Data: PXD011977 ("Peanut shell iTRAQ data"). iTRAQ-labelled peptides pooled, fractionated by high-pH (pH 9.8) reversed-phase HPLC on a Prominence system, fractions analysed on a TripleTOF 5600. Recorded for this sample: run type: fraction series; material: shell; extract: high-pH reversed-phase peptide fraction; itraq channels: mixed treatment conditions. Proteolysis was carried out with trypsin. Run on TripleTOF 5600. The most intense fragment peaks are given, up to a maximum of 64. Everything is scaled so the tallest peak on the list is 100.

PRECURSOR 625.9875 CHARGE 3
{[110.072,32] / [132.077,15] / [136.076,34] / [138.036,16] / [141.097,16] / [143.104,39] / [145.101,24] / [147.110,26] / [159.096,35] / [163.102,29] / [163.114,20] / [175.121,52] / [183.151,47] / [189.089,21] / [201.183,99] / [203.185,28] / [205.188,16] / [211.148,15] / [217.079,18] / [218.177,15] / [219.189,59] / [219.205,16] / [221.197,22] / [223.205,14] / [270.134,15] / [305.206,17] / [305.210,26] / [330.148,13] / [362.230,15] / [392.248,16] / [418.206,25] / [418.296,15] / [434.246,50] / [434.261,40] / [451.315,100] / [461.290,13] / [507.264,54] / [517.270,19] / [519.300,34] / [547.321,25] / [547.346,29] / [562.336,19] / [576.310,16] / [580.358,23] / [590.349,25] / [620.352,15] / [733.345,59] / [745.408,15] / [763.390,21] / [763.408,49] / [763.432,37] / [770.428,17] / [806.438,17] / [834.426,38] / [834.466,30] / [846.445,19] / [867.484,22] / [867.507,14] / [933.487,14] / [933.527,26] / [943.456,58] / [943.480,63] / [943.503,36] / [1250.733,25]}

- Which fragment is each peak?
  175.121,y1
330.148,y3-NH3
418.206,y4
434.261,b1
517.270,y5
547.346,b2
733.345,y7
745.408,b4-H2O
763.408,b4
834.466,b5
846.445,y8
933.527,b6
943.480,y9

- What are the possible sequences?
  (+304.21)-EITDAVPISEVAGDR
How sure: very strong
Runners-up: nothing close

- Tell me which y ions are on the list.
  y1, y4, y5, y7, y8 and y9.

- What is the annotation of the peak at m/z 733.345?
  It is y7 at m/z 733.345: the last 7 residues (SEVAGDR), charge 1+.